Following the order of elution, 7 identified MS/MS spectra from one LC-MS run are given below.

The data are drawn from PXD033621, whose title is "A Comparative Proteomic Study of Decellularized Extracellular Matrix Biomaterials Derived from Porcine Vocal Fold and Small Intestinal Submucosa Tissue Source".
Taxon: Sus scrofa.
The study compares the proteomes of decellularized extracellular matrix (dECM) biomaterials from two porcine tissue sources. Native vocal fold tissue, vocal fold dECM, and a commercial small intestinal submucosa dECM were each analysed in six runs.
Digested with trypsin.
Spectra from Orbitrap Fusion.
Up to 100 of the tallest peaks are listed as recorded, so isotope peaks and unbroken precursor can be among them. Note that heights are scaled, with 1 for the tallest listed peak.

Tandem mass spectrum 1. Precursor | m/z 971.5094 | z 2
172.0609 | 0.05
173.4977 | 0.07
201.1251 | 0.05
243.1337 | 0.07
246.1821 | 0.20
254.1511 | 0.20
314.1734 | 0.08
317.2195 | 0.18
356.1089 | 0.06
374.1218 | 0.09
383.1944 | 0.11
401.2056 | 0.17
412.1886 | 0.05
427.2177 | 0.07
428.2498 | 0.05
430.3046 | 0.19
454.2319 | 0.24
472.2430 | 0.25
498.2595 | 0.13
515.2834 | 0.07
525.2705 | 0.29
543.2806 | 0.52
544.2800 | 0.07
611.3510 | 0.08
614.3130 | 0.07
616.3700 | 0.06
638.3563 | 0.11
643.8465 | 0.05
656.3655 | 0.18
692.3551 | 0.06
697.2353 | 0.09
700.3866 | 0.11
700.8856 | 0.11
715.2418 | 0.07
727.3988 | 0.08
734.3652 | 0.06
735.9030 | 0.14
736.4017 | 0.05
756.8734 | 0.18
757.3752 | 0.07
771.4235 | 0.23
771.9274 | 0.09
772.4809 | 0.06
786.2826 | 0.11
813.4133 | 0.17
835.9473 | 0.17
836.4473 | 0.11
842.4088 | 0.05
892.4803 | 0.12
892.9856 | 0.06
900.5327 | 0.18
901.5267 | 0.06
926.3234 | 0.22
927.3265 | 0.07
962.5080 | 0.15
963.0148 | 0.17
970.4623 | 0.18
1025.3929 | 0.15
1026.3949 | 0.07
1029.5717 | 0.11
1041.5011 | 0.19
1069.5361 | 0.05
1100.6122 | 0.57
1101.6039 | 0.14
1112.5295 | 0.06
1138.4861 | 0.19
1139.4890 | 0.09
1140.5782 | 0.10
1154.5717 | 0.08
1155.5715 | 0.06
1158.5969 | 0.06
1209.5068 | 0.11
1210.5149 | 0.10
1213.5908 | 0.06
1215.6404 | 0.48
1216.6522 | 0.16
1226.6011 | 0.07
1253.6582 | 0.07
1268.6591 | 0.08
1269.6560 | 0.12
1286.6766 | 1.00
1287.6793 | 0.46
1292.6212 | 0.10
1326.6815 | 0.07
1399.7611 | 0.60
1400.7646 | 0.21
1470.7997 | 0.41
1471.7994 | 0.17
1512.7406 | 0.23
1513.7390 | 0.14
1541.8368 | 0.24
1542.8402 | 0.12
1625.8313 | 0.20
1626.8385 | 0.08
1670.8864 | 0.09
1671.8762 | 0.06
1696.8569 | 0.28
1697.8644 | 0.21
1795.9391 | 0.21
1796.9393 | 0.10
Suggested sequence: ASLEAAIADAEQRGELAVK
Match confidence: fairly high
PTMs: none; Monoisotopic mass: 1941.0167 Da; Mass error: -6.4 ppm; Bonds covered: 17 of 18; Order not fixed by the main ion series: A1-S2
Peak identities: y12+ 1286.6766 | y13+ 1399.7611 | y10+ 1100.6122 | b6+ 543.2806 | y11+ 1215.6404 | y12+ 13C 1287.6793 | y14+ 1470.7997 | b6-H2O+ 525.2705 | b17+ 1696.8569 | b5+ 472.2430 | y15+ 1541.8368 | b5-H2O+ 454.2319 | y15++ 771.4235 | b15+ 1512.7406 | b17+ 13C 1697.8644 | y13+ 13C 1400.7646 | b18+ 1795.9391 | y2+ 246.1821 | b3-H2O+ 254.1511 | b16+ 1625.8313 | y4+ 430.3046 | b7+ 656.3655 | b15++ 756.8734 | y8+ 900.5327 | y3+ 317.2195 | y14+ 13C 1471.7994 | precursor-H2O++ 13C 963.0148 | b4+ 401.2056 | b16++ 813.4133 | y16++ 835.9473 | y11+ 13C 1216.6522 | precursor-H2O++ 962.5080 | b15+ 13C 1513.7390 | y14++ 735.9030 | y12-NH3+ 1269.6560 | y17++ 892.4803 | y15+ 13C 1542.8402 | y16++ 13C 836.4473 | y13++ 700.3866 | y9+ 1029.5717 | b7-H2O+ 638.3563 | y13++ 13C 700.8856 | b4-H2O+ 383.1944 | b18+ 13C 1796.9393 | y15++ 13C 771.9274 | y16+ 1670.8864 | internal-LEA 314.1734 | b16+ 13C 1626.8385 | y12-H2O+ 1268.6591 | b8+ 727.3988 | internal-LE 243.1337 | b6+ 13C 544.2800 | b15++ 13C 757.3752 | b13+ 1326.6815 | a6+ 515.2834 | y7+ 772.4809 | y17++ 13C 892.9856 | y16+ 13C 1671.8762 | y6+ 616.3700 | b14++ 692.3551 | internal-SL 201.1251 | y12++ 643.8465 | y14++ 13C 736.4017

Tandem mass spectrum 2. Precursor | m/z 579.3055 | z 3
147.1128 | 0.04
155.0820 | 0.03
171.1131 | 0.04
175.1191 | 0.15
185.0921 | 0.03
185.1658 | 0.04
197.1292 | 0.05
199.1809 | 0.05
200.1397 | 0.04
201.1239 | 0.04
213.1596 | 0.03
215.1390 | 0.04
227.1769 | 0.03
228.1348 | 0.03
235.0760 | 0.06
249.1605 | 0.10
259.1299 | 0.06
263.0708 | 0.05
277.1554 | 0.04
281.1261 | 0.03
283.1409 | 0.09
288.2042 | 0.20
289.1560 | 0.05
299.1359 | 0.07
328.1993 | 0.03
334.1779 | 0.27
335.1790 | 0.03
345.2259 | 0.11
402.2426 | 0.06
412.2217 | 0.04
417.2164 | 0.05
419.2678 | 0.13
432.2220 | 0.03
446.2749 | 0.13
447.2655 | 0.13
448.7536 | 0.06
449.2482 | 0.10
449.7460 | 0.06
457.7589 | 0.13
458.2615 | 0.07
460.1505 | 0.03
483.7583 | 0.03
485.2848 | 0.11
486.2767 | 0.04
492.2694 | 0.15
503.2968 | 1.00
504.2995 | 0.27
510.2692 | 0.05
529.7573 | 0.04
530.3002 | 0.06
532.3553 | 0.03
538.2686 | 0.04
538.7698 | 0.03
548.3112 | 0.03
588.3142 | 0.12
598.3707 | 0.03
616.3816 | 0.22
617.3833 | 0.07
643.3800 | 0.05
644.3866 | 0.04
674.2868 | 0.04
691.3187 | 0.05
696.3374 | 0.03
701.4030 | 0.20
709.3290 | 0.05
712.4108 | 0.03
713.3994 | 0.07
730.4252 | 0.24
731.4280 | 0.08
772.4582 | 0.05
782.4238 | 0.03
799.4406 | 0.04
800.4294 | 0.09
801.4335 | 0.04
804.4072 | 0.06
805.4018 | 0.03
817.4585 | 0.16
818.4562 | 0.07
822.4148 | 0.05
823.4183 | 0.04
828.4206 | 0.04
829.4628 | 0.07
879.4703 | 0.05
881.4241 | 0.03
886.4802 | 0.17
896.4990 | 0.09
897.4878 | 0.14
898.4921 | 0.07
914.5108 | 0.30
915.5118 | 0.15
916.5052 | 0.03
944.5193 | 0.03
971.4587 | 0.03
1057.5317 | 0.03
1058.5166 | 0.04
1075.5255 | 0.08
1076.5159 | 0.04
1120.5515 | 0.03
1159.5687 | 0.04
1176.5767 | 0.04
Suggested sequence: LGYILTC(+58.01)PSNLGTGLR
Match confidence: high
PTMs: carboxymethylation on C7; Monoisotopic mass: 1734.8975 Da; Mass error: -1.6 ppm; Bonds covered: 14 of 15; Order not fixed by the main ion series: L1-G2
Peak identities: y5+ 503.2968 | y9+ 914.5108 | b3+ 334.1779 | y5+ 13C 504.2995 | y7+ 730.4252 | y6+ 616.3816 | y2+ 288.2042 | y8+ 817.4585 | y1+ 175.1191 | y9+ 13C 915.5118 | y9-NH3+ 897.4878 | b4+ 447.2655 | y4+ 446.2749 | y9++ 457.7589 | a4+ 419.2678 | y3+ 345.2259 | y5-H2O+ 485.2848 | internal-YI-CO 249.1605 | y9-NH3++ 449.2482 | y9-H2O+ 896.4990 | y8-NH3+ 800.4294 | y7+ 13C 731.4280 | y10+ 1075.5255 | y9-NH3+ 13C 898.4921 | internal-PSN 299.1359 | y7-NH3+ 713.3994 | y8+ 13C 818.4562 | y6+ 13C 617.3833 | y9++ 13C 458.2615 | b7-H2O+ 804.4072 | y9-H2O++ 448.7536 | internal-TC(+58.01)-CO 235.0760 | y9-NH3++ 13C 449.7460 | internal-IL-CO 199.1809 | b7+ 822.4148 | internal-LT-H2O 197.1292 | b6-H2O+ 643.3800 | internal-TC(+58.01) 263.0708 | y8-H2O+ 799.4406 | b2+ 171.1131 | b7+ 13C 823.4183 | internal-NL-CO 200.1397 | internal-YI 277.1554 | internal-PSNL 412.2217 | y11+ 1176.5767 | y10++ 538.2686 | internal-LT 215.1390 | y8-NH3+ 13C 801.4335 | y10-NH3++ 529.7573 | b6-H2O+ 13C 644.3866 | b3+ 13C 335.1790 | internal-PS 185.0921 | internal-PSN-H2O 281.1261 | internal-C(+58.01)PSN 460.1505 | y6-H2O+ 598.3707 | y7-H2O+ 712.4108 | internal-NL 228.1348 | b10+ 1120.5515 | internal-IL 227.1769 | y10++ 13C 538.7698 | y3-NH3+ 328.1993

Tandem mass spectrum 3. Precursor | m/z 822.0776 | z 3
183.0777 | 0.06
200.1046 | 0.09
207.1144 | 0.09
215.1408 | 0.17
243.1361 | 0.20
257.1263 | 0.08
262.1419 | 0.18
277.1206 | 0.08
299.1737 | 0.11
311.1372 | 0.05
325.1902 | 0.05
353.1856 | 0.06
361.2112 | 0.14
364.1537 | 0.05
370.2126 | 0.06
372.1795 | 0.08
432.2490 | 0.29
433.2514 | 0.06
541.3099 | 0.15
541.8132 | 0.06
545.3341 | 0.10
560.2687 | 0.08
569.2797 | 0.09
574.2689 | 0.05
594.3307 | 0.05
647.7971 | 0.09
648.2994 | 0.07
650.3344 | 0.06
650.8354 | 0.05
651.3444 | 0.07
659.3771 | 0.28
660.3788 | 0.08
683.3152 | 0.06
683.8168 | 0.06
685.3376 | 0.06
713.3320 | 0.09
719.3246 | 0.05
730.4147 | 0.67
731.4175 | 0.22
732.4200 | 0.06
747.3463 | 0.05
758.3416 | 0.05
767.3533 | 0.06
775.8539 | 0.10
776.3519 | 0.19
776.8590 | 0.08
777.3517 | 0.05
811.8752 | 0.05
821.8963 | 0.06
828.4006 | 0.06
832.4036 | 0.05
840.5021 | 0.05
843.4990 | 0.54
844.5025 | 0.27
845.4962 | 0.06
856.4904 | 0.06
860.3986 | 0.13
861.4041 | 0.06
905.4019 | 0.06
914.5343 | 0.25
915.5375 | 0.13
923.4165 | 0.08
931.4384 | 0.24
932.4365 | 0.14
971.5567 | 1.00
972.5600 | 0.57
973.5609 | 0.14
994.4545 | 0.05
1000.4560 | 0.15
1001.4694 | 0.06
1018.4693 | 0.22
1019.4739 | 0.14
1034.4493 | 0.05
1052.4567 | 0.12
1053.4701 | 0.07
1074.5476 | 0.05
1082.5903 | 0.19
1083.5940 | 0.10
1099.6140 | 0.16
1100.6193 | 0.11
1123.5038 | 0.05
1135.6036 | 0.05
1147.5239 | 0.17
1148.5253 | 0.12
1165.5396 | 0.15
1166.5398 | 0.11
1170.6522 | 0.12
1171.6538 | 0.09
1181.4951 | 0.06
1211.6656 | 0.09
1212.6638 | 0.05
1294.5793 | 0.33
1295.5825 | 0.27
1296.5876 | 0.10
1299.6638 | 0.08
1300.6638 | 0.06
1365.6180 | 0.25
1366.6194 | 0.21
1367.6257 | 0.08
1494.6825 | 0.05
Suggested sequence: LEEFGHFASFEAQGALANIAVDK
Match confidence: high
PTMs: none; Monoisotopic mass: 2463.2070 Da; Mass error: +1.6 ppm; Bonds covered: 18 of 22; Order not fixed by the main ion series: L1-E2, F4-H6, D22-K23
Peak identities: y10+ 971.5567 | y7+ 730.4147 | y10+ 13C 972.5600 | y8+ 843.4990 | b11+ 1294.5793 | y4+ 432.2490 | y6+ 659.3771 | b11+ 13C 1295.5825 | y8+ 13C 844.5025 | y9+ 914.5343 | b12+ 1365.6180 | b8+ 931.4384 | b9+ 1018.4693 | y7+ 13C 731.4175 | b12+ 13C 1366.6194 | b2+ 243.1361 | y11-NH3+ 1082.5903 | y2+ 262.1419 | b10-H2O+ 1147.5239 | a2+ 215.1408 | y11+ 1099.6140 | b10+ 1165.5396 | y11-H2O++ 541.3099 | b9-H2O+ 1000.4560 | y3+ 361.2112 | b8+ 13C 932.4365 | y10+ 13C2 973.5609 | b9+ 13C 1019.4739 | b7+ 860.3986 | y9+ 13C 915.5375 | y12+ 1170.6522 | b10-H2O+ 13C 1148.5253 | b10+ 13C 1166.5398 | internal-LAN 299.1737 | y11+ 13C 1100.6193 | b14++ 775.8539 | y11-NH3+ 13C 1083.5940 | y5+ 545.3341 | b11+ 13C2 1296.5876 | internal-AQ 200.1046 | b6+ 713.3320 | b11++ 647.7971 | y12+ 13C 1171.6538 | y6+ 13C 660.3788 | b3+ 372.1795 | internal-AQG 257.1263 | internal-EF 277.1206 | b12+ 13C2 1367.6257 | b11++ 13C 648.2994 | internal-QGAL 370.2126 | y11-H2O++ 13C 541.8132 | b7+ 13C 861.4041 | b12++ 13C 683.8168 | b12++ 683.3152 | y4+ 13C 433.2514 | y7+ 13C2 732.4200 | a6+ 685.3376 | b13++ 747.3463 | b10-H2O++ 574.2689 | internal-SFE 364.1537 | a7+ 832.4036

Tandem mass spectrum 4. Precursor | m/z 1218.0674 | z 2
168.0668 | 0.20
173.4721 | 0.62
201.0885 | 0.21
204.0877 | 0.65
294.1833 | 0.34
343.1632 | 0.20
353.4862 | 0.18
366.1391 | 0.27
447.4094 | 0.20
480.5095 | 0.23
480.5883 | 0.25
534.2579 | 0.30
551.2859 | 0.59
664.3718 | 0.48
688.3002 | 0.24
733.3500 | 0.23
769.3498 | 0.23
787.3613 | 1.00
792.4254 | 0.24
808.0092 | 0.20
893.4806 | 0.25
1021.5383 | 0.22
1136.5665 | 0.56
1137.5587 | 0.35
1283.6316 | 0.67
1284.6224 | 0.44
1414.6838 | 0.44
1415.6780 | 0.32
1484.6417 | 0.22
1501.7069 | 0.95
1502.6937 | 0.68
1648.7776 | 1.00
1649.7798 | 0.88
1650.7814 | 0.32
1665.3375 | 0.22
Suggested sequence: AAAEGSSNVFSMFDQTQIQEFK
Match confidence: high
PTMs: none; Monoisotopic mass: 2434.1111 Da; Mass error: +3.8 ppm; Bonds covered: 13 of 21; Order not fixed by the main ion series: A1-E4, G5-N8, Q19-E20, F21-K22
Peak identities: b9+ 787.3613 | y13+ 1648.7776 | y12+ 1501.7069 | y13+ 13C 1649.7798 | y10+ 1283.6316 | y4+ 551.2859 | y9+ 1136.5665 | y5+ 664.3718 | y11+ 1414.6838 | y2+ 294.1833 | y13+ 13C2 1650.7814 | y11+ 13C 1415.6780 | y4-NH3+ 534.2579 | y7+ 893.4806 | b8+ 688.3002 | y6+ 792.4254 | b9-H2O+ 769.3498 | y8+ 1021.5383 | internal-AE 201.0885 | b4+ 343.1632

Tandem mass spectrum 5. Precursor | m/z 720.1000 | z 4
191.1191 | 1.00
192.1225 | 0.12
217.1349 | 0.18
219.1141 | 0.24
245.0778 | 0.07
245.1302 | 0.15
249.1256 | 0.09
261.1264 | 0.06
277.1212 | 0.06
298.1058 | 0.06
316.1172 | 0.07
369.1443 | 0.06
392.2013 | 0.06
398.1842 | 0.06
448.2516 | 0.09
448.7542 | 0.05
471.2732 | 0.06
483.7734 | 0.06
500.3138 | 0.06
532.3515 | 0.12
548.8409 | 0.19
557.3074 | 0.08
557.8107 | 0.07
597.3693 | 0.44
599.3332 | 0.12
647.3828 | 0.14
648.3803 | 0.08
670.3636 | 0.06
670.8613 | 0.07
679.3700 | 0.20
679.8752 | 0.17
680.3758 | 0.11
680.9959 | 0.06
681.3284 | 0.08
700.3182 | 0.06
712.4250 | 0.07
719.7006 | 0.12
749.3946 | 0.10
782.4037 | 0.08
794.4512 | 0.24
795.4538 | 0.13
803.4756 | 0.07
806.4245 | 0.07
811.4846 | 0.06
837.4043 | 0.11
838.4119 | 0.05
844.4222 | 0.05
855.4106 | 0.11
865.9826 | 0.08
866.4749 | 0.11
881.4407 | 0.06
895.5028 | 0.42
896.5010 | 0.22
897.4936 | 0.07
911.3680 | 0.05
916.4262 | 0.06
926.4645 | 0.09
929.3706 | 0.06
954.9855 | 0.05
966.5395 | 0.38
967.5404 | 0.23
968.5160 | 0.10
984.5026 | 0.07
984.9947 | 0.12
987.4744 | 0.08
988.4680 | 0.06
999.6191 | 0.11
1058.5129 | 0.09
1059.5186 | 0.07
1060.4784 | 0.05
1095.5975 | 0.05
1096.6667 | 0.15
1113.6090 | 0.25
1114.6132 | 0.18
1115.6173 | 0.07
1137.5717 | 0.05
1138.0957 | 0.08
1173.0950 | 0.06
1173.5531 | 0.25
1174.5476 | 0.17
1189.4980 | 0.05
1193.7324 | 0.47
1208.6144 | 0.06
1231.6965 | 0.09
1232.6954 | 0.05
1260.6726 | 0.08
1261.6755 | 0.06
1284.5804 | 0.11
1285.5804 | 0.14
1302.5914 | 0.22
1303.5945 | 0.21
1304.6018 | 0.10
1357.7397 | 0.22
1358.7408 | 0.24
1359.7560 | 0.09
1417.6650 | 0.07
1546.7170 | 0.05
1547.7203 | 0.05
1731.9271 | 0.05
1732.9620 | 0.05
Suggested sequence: AFEDAAEEFHPYIPFFATFDSKVAK
Match confidence: fairly high
PTMs: none; Monoisotopic mass: 2876.3697 Da; Mass error: +0.4 ppm; Bonds covered: 10 of 24; Order not fixed by the main ion series: A1-F2, E3-H10, P11-I13, S21-K25
Peak identities: a2+ 191.1191 | y8+ 895.5028 | y9+ 966.5395 | b20++ 1173.5531 | y10+ 1113.6090 | y7+ 794.4512 | b2+ 219.1141 | y12+ 13C 1358.7408 | y9+ 13C 967.5404 | y8+ 13C 896.5010 | y12+ 1357.7397 | y12++ 679.3700 | y10+ 13C 1114.6132 | y12++ 13C 679.8752 | y6+ 647.3828 | y7+ 13C 795.4538 | y5+ 532.3515 | a2+ 13C 192.1225 | y12++ 13C2 680.3758 | y12+ 13C2 1359.7560 | y8++ 448.2516 | y11+ 1260.6726 | y15++ 865.9826 | y6+ 13C 648.3803 | y10++ 557.3074 | y10+ 13C2 1115.6173 | internal-EDA 316.1172 | y12-NH3++ 670.8613 | y10++ 13C 557.8107 | internal-PFF 392.2013 | y11+ 13C 1261.6755 | internal-EDA-H2O 298.1058 | y9++ 483.7734 | y12-H2O++ 670.3636 | internal-HPY 398.1842 | y10-H2O+ 1095.5975 | y8++ 13C 448.7542

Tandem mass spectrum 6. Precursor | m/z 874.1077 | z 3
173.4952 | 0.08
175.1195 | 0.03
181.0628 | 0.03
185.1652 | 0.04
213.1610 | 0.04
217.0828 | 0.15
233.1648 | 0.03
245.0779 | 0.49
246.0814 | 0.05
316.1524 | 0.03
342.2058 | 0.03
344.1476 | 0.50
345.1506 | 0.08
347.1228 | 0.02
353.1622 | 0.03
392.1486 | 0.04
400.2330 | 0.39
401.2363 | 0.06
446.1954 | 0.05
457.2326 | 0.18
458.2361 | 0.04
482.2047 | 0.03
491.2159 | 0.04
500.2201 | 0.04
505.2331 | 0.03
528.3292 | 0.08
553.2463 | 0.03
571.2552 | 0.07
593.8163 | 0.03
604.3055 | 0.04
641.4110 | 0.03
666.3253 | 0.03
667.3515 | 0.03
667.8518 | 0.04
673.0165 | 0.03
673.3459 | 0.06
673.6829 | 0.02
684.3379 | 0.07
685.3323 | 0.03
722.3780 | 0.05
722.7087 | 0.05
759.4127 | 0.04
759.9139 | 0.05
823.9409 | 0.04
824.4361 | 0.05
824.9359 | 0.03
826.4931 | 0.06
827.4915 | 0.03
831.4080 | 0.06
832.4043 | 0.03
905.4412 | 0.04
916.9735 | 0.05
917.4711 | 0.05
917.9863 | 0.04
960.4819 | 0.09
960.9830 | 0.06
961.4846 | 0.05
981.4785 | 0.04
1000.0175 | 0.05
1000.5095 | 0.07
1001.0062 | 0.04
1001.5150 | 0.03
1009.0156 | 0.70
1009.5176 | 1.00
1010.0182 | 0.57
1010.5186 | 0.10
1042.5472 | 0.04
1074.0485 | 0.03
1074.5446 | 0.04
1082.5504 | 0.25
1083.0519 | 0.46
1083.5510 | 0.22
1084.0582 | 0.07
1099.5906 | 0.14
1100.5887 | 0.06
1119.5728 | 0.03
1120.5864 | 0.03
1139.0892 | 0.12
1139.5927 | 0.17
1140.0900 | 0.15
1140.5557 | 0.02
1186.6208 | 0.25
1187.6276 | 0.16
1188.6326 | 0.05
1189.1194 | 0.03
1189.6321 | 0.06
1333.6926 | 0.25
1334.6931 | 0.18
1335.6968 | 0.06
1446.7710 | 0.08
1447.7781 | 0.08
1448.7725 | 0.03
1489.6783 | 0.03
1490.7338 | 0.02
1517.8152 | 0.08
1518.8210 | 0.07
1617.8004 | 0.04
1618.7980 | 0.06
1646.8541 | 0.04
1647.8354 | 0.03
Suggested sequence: DEVLFPSWEALFSGSEGQLKPGAR
Match confidence: high
PTMs: none; Monoisotopic mass: 2619.2969 Da; Mass error: +1.7 ppm; Bonds covered: 17 of 23; Order not fixed by the main ion series: D1-E2, G14-E16, G17-Q18, P21-A23
Peak identities: y19++ 13C 1009.5176 | y19++ 1009.0156 | y19++ 13C2 1010.0182 | b3+ 344.1476 | b2+ 245.0779 | y20++ 13C 1083.0519 | y4+ 400.2330 | y20++ 1082.5504 | y12+ 1186.6208 | y13+ 1333.6926 | y20++ 13C2 1083.5510 | y13+ 13C 1334.6931 | b4+ 457.2326 | y21++ 13C 1139.5927 | y12+ 13C 1187.6276 | y21++ 13C2 1140.0900 | a2+ 217.0828 | y11+ 1099.5906 | y21++ 1139.0892 | y19++ 13C3 1010.5186 | y18++ 960.4819 | y15+ 1517.8152 | y14+ 1446.7710 | b3+ 13C 345.1506 | y5+ 528.3292 | y14+ 13C 1447.7781 | y19-NH3++ 1000.5095 | internal-PSWEA 571.2552 | y15+ 13C 1518.8210 | y20++ 13C3 1084.0582 | internal-PSWEAL 684.3379 | y12+ 13C3 1189.6321 | y11+ 13C 1100.5887 | y4+ 13C 401.2363 | y13+ 13C2 1335.6968 | y18++ 13C 960.9830 | y8+ 826.4931 | y16++ 13C 824.4361 | y17++ 13C 917.4711 | y17++ 916.9735 | y12+ 13C2 1188.6326 | y15++ 13C 759.9139 | y19-H2O++ 1000.0175 | y18++ 13C2 961.4846 | b2+ 13C 246.0814 | y15++ 759.4127 | y13++ 13C 667.8518 | internal-PSWE 500.2201 | y19-NH3++ 13C 1001.0062 | b4+ 13C 458.2361 | y16+ 1646.8541 | internal-VL 213.1610 | y16++ 823.9409 | b5+ 604.3055 | internal-VL-CO 185.1652 | y13++ 667.3515 | y14+ 13C2 1448.7725 | a3+ 316.1524 | y16++ 13C2 824.9359 | y6+ 641.4110 | y8+ 13C 827.4915 | y1+ 175.1195 | y12++ 593.8163 | y19-NH3++ 13C2 1001.5150 | internal-EVL 342.2058

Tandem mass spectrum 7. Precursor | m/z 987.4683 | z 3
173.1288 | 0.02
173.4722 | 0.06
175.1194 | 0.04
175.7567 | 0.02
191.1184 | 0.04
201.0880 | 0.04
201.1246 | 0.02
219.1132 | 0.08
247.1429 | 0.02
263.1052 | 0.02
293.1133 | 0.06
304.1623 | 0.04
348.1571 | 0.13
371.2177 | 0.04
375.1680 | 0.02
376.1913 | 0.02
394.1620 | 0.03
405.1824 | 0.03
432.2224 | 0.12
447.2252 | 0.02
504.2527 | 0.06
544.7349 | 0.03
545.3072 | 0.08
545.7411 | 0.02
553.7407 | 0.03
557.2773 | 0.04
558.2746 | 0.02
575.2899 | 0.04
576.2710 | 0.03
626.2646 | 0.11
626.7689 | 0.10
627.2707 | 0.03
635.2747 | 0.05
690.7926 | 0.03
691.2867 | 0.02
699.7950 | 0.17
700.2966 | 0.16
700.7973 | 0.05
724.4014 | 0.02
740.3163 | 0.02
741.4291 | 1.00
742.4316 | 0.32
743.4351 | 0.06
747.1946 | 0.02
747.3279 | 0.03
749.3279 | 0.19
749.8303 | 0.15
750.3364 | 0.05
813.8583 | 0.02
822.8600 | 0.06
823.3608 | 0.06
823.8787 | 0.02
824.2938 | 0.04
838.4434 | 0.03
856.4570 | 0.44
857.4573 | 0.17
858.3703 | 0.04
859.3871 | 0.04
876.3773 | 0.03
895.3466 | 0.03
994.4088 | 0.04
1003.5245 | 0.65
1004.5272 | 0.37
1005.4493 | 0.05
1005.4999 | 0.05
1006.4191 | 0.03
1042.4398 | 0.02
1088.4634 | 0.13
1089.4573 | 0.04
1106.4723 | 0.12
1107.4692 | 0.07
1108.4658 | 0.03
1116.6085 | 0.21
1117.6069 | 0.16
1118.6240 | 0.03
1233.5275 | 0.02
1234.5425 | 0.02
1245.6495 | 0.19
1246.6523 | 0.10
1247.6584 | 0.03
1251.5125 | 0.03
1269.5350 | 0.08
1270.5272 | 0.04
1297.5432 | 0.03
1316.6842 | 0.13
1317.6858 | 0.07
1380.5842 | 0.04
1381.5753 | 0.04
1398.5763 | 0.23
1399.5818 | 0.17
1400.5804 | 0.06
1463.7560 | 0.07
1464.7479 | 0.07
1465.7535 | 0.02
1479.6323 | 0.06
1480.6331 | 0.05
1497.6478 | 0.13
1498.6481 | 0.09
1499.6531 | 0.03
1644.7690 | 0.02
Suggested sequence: TVGM(+15.99)VAGDEETYEVFAELFDPVIQER
Match confidence: high
PTMs: oxidation on M4; Monoisotopic mass: 2959.3797 Da; Mass error: +1.1 ppm; Bonds covered: 19 of 25; Order not fixed by the main ion series: T1-V2, G3-M4, G7-E9, E10-T11, P21-V22
Peak identities: y6+ 741.4291 | y8+ 1003.5245 | y7+ 856.4570 | y8+ 13C 1004.5272 | y6+ 13C 742.4316 | b13+ 1398.5763 | y9+ 1116.6085 | y10+ 1245.6495 | b13+ 13C 1399.5818 | y7+ 13C 857.4573 | y9+ 13C 1117.6069 | y11+ 1316.6842 | b11-H2O+ 1088.4634 | internal-FAE 348.1571 | b14+ 1497.6478 | y3+ 432.2224 | b11+ 1106.4723 | y10+ 13C 1246.6523 | b14+ 13C 1498.6481 | y4+ 545.3072 | internal-FA 219.1132 | b12+ 1269.5350 | y11+ 13C 1317.6858 | b11+ 13C 1107.4692 | y12+ 1463.7560 | y12+ 13C 1464.7479 | b14-H2O+ 1479.6323 | b13+ 13C2 1400.5804 | y6+ 13C2 743.4351 | internal-YE 293.1133 | b5+ 504.2527 | b14-H2O+ 13C 1480.6331 | b11-H2O+ 13C 1089.4573 | b9-H2O+ 858.3703 | y6++ 371.2177 | internal-FA-CO 191.1184 | y1+ 175.1194 | internal-AE 201.0880 | y2+ 304.1623 | b6-H2O+ 557.2773 | b6+ 575.2899 | b9+ 876.3773 | y10+ 13C2 1247.6584 | internal-ETY 394.1620 | b14+ 13C2 1499.6531 | b12-H2O+ 1251.5125 | b11+ 13C2 1108.4658 | y7-H2O+ 838.4434 | b4+ 405.1824 | b2+ 201.1246 | y12+ 13C2 1465.7535 | y6-NH3+ 724.4014 | a2+ 173.1288 | internal-EVFA 447.2252 | internal-EVF 376.1913 | internal-FD 263.1052 | internal-VF 247.1429 | internal-GM(+15.99)VA 375.1680